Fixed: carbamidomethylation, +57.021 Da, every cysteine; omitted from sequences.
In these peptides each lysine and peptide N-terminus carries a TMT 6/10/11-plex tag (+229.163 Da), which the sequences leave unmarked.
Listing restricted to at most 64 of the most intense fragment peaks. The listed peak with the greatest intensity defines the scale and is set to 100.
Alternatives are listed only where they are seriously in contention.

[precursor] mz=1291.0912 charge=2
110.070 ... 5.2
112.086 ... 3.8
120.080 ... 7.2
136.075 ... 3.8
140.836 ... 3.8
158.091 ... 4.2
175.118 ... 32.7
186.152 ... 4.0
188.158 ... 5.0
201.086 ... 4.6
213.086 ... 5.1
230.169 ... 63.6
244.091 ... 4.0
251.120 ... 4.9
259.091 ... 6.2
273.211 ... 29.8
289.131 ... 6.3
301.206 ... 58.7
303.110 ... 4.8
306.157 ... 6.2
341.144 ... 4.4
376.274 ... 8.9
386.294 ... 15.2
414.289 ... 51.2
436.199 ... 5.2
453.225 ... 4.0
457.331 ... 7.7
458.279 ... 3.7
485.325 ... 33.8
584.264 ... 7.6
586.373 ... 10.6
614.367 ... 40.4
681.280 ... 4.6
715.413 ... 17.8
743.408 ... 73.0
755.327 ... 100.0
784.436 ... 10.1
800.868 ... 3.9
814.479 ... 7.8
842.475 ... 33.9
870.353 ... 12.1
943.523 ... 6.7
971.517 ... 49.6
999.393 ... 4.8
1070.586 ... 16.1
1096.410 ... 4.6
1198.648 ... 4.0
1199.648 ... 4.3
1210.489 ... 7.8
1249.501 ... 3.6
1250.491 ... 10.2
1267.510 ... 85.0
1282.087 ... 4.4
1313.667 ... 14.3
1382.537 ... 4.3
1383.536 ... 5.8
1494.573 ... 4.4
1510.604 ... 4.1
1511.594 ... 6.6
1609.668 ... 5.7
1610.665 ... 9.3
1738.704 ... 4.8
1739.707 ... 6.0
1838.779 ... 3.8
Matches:
1) ALAEEVEVQDGPNEDGNMFMR as its M+1 isotope (strong)
Calculated mass: 2579.1835 Da
Share of listed intensity explained: 93%
Cleavages seen: 18 of 20
Neutral mass: 2580.168 Da (M+1 peak)
Interpreted peaks: [(112.086, "R-NH3 immonium"), (120.080, "F immonium"), (158.091, "y1-NH3"), (175.118, "y1"), (201.086, "internal AE"), (230.169, "intact tag"), (244.091, "internal QD"), (259.091, "internal EE"), (273.211, "a1"), (289.131, "y2-NH3"), (301.206, "b1"), (303.110, "internal GNM"), (306.157, "y2"), (341.144, "internal PNE"), (386.294, "a2"), (414.289, "b2"), (436.199, "y3-NH3"), (453.225, "y3"), (457.331, "a3"), (485.325, "b3"), (584.264, "y4"), (586.373, "a4"), (614.367, "b4"), (681.280, "y5-NH3"), (715.413, "a5"), (743.408, "b5"), (755.327, "y6"), (814.479, "a6"), (842.475, "b6"), (870.353, "y7"), (943.523, "a7"), (971.517, "b7"), (999.393, "y8"), (1070.586, "b8"), (1096.410, "y9-NH3"), (1198.648, "b9"), (1199.648, "b9 iso1"), (1210.489, "y10"), (1249.501, "y11-H2O"), (1250.491, "y11-NH3"), (1267.510, "y11"), (1282.087, "prec-NH3++"), (1313.667, "b10"), (1382.537, "y12"), (1383.536, "y12 iso1"), (1510.604, "y13"), (1511.594, "y13 iso1"), (1609.668, "y14"), (1610.665, "y14 iso1"), (1738.704, "y15"), (1739.707, "y15 iso1")]

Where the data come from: Protease for the digest: trypsin. Tandem mass spectra were obtained by HCD.